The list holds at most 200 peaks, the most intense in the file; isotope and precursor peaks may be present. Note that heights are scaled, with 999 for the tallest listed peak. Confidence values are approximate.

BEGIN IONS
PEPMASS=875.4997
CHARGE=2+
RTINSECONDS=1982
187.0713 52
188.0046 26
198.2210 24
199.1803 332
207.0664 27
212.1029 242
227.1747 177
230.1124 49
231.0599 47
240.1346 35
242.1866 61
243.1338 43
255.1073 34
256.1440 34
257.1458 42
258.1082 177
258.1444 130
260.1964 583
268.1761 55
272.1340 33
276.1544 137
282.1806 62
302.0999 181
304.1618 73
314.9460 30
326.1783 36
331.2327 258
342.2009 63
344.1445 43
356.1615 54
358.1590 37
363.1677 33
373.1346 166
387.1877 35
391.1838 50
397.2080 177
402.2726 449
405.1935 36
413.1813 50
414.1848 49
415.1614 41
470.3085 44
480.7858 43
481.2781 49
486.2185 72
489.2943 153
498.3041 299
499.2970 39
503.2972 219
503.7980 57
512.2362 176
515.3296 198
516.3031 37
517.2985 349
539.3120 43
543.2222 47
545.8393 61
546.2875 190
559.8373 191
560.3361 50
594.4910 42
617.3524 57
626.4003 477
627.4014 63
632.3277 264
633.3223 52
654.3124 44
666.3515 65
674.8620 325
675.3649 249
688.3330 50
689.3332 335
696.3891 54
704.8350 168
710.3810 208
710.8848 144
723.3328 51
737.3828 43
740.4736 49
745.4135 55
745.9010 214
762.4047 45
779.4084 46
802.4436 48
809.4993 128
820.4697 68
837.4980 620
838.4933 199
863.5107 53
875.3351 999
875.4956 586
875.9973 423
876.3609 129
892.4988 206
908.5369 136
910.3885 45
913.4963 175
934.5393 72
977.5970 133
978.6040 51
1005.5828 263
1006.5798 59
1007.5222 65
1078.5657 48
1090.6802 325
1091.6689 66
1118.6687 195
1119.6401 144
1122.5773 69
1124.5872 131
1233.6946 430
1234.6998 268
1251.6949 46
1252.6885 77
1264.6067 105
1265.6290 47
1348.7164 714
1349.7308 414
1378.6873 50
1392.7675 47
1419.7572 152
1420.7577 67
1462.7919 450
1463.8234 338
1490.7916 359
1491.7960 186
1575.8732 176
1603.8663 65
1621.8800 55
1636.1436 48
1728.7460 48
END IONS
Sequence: LLDRKPNPAIDDAALK (very strong, 99%)
Mods: none; Elemental formula: C77H132N22O24; Precursor mass error: +3.6 ppm; Cleavages seen: 13 of 15; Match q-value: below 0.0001; Protein: Uncharacterized protein (LMXM_14_1430, E9APZ1); Residues whose order the peaks leave open: P6-N7
Assigned peaks: internal-DA = 187.0713, a2 = 199.1803, internal-PN = 212.1029, b2 = 227.1747, internal-DD = 231.0599, y2-H2O = 242.1866, internal-DAA = 258.1082, y2 = 260.1964, internal-DR = 272.1340, internal-PAI = 282.1806, internal-DDA = 302.0999, y3 = 331.2327, b3 = 342.2009, internal-IDD = 344.1445, internal-DDAA = 373.1346, internal-PAID = 397.2080, y4 = 402.2726, a4 = 470.3085, b4-NH3 = 481.2781, b4 = 498.3041, b9 2+ = 503.2972, b9 2+ 13C = 503.7980, internal-PAIDD = 512.2362, y5 = 517.2985, b10 2+ = 559.8373, b10 2+ 13C = 560.3361, b11 2+ = 617.3524, b5 = 626.4003, b5 13C = 627.4014, y6 = 632.3277, b12-NH3 2+ = 666.3515, b12 2+ = 674.8620, b12 2+ 13C = 675.3649, y13-NH3 2+ = 696.3891, b13 2+ = 710.3810, b13 2+ 13C = 710.8848, b14-NH3 2+ = 737.3828, y7 = 745.4135, b14 2+ = 745.9010, y14 2+ = 762.4047, b15 2+ = 802.4436, a7 = 809.4993, b7-NH3 = 820.4697, b7 = 837.4980, p 2+ = 875.4956, p 2+ 13C = 875.9973, y9 = 913.4963, b8 = 934.5393, b9 = 1005.5828, b9 13C = 1006.5798, b10 = 1118.6687, y11 = 1124.5872, b11 = 1233.6946, b11 13C = 1234.6998, y12 = 1252.6885, b12 = 1348.7164, b12 13C = 1349.7308, b13 = 1419.7572, b13 13C = 1420.7577, a14 = 1462.7919, b14 = 1490.7916, b14 13C = 1491.7960, a15 = 1575.8732, b15 = 1603.8663

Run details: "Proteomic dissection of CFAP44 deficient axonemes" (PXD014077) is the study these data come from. In terms of species, the sample is from Leishmania mexicana MHOM/GT/2001/U1103. Conditions of this sample: strain: MHOM/GT/2001/U1103 Cas9 T7; material: flagellar skeletons (axonemes) of promastigotes; genotype: parental (Cas9 T7); extract: detergent- and salt-insoluble flagellar skeleton fraction. The peptides result from digestion with trypsin. Spectra were recorded on Q Exactive using HCD fragmentation.